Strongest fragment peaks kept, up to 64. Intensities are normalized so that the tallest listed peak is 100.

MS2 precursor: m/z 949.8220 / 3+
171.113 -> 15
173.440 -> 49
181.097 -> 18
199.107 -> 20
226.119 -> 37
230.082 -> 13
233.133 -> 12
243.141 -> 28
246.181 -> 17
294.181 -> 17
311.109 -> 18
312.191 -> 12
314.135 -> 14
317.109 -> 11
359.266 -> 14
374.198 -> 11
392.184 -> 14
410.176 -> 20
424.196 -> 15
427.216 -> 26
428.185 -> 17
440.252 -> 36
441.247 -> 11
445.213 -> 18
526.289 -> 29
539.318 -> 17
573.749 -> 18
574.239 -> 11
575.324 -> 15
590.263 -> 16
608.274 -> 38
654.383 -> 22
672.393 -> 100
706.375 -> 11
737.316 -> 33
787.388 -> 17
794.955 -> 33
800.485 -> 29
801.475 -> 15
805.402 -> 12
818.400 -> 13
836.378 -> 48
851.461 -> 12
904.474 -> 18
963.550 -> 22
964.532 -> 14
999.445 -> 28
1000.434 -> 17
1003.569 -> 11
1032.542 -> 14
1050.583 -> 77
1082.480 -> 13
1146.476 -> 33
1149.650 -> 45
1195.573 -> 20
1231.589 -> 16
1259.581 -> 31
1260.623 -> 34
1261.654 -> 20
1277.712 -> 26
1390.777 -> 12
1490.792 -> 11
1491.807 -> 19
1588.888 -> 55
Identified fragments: internal PT-CO (171.113), internal PT-H2O (181.097), internal PT (199.107), y2 (246.181), internal LPT-H2O (294.181), internal YM(+15.99) (311.109), internal LPT (312.191), internal PTD (314.135), b3 (317.109), y3 (359.266), internal YEV (392.184), b7-NH3^2+ (410.176), internal PTDL (427.216), b4-NH3 (428.185), internal PTLQ (440.252), internal PTDLV (526.289), internal PTLQV (539.318), b9^2+ (573.749), y10^2+ (575.324), b5-H2O (590.263), b5 (608.274), y6-H2O (654.383), y6 (672.393), b6 (737.316), y14^2+ (794.955), y7 (800.485), b7 (836.378), y8 (963.550), b8 (999.445), y9 (1050.583), b9-CH4SO (1082.480), b9 (1146.476), y10 (1149.650), b10 (1259.581), y11 (1277.712), y12 (1390.777), y14 (1588.888)
Sequence: DSNKYEVYM(+15.99)LPTLQVSYKPTDLVK 0.75

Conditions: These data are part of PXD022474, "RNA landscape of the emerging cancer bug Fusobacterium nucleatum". Derived from Fusobacterium nucleatum subsp. nucleatum ATCC 23726. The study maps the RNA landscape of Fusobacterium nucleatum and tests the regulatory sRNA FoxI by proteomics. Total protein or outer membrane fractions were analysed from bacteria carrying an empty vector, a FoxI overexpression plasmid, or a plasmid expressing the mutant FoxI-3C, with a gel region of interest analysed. Sample conditions: strain: ATCC 23726. Cleaved with trypsin. Fragment spectra were generated by HCD and measured on Orbitrap Fusion.